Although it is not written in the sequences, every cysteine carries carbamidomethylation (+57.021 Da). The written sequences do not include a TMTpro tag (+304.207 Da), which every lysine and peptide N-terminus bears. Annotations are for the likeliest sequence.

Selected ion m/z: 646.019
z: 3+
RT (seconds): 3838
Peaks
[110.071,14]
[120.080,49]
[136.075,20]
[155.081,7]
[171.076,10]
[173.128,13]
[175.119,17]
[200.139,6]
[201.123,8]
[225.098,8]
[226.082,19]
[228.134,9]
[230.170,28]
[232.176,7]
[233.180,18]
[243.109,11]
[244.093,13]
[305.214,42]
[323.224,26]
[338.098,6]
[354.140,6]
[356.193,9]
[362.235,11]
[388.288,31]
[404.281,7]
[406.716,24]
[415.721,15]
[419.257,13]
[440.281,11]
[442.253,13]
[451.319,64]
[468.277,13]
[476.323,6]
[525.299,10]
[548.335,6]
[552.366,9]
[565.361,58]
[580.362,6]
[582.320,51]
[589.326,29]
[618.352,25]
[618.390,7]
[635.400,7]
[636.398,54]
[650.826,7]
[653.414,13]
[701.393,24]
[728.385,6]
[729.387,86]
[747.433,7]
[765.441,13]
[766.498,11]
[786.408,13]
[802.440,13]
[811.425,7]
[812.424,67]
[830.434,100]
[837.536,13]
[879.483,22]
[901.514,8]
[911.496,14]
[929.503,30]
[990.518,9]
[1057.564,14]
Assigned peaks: y1 = 451.32 | y2 = 565.36 | y3 = 636.40 | y4 = 765.44 | y5 = 879.48 | b1 = 468.28 | b2 = 525.30 | b3 = 582.32 | b4 = 729.39 | b5 = 830.43 | b6 = 929.50 | b7 = 1057.56 | y2-NH3 = 548.34 | y3-H2O = 618.39 | y4-H2O = 747.43 | y6-NH3 = 990.52 | b5-H2O = 812.42 | b6-H2O = 911.50 | a1 = 440.28 | a4 = 701.39 | a5 = 802.44 | a6 = 901.51 | internal TV-CO = 173.13 | internal VQ-CO = 200.14 | internal TV = 201.12 | internal NE-H2O = 226.08 | internal VQ = 228.13 | internal QN = 243.11 | internal NE = 244.09 | imm. F = 120.08 | imm. Y = 136.08 | intact tag = 305.21
First choice: YGGFTVQNEANK
Reliability: 0.99
Alternative assignments: none found
Mods: only the fixed ones; Theoretical neutral mass: 1935.0347 Da; Share of listed intensity explained: 67%; Cleavages seen: 11 of 11; Protein: Fibrinogen beta chain (FGB, P02675); Protein's organism: Homo sapiens; Order not shown by the fragments: none

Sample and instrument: Sample from Homo sapiens. Enzyme used for proteolysis: trypsin. Spectra from Orbitrap Exploris 480, fragmentation method HCD.